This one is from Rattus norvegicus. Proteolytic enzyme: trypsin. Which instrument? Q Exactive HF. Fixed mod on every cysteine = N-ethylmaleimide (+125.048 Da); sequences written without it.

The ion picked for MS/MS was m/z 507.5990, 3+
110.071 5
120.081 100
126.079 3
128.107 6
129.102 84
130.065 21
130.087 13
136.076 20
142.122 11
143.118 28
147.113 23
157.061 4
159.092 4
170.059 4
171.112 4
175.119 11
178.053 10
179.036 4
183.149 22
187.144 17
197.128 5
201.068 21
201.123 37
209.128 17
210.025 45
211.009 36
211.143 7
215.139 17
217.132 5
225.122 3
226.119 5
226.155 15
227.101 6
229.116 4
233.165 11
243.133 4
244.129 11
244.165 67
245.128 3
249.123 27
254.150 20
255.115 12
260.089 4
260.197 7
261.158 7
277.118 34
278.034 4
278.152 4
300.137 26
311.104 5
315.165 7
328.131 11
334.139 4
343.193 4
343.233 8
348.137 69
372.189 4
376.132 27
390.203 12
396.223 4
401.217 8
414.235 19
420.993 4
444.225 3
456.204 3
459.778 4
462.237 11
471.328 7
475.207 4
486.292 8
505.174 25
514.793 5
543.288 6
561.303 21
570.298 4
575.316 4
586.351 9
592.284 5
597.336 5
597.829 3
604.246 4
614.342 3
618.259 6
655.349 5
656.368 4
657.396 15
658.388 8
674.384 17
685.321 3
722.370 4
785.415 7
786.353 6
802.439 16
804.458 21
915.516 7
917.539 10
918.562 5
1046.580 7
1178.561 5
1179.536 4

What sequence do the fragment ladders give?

The precursor has m/z 507.5990 and charge 3+, which gives a neutral mass of 1519.775 Da.

In the y series, reading runs from the C-terminus and begins at water plus a proton (19.018):
y1 147.113: +128.095 = K
y2 244.165: +97.052 = P
y3 343.233: +99.068 = V
y4 471.328: +128.095 = K
y5 586.351: +115.023 = D
y6 657.396: +71.045 = A
y7 804.458: +147.062 = F
y8 917.539: +113.081 = L/I
y9 1046.580: +129.041 = E
Step from the last y ion to MH+: 474.20 = an open gap

Beginning at a proton (1.007), read the b ions from the N-terminus:
b2 328.131: +327.124 = a gap that may be C(+125.05) + V (this step gives no order)
b3 475.207: +147.076 = F
b4 604.246: +129.039 = E
b ion 1178.561: +574.315 = an open gap
What remains between the final b ion and the whole peptide (MH+, less water)? 324.21 = an open gap

These steps get as far as <327.124>FELFADKVPK, leaving the gaps open. Any L could be I.

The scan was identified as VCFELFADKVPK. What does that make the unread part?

327.124 = VC(+125.05) (calculated 327.125)
Calculated mass 1519.774 Da; observed 1519.775 Da.

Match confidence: 0.99
Peak identities: 120.081: imm. F | 129.102: y1-H2O+ | 130.087: y1-NH3+ | 147.113: y1+ | 226.155: y2-H2O+ | 244.165: y2+ | 300.137: a2+ | 315.165: int. ADK | 328.131: b2+ | 334.139: int. FAD | 343.233: y3+ | 372.189: int. FEL-H2O | 390.203: int. FEL | 414.235: int. ADKV | 471.328: y4+ | 475.207: b3+ | 505.174: int. CFE | 514.793: y9-H2O++ | 586.351: y5+ | 597.336: y10++ | 604.246: b4+ | 618.259: int. CFEL | 657.396: y6+ | 804.458: y7+ | 917.539: y8+ | 1046.580: y9+ | 1178.561: b9+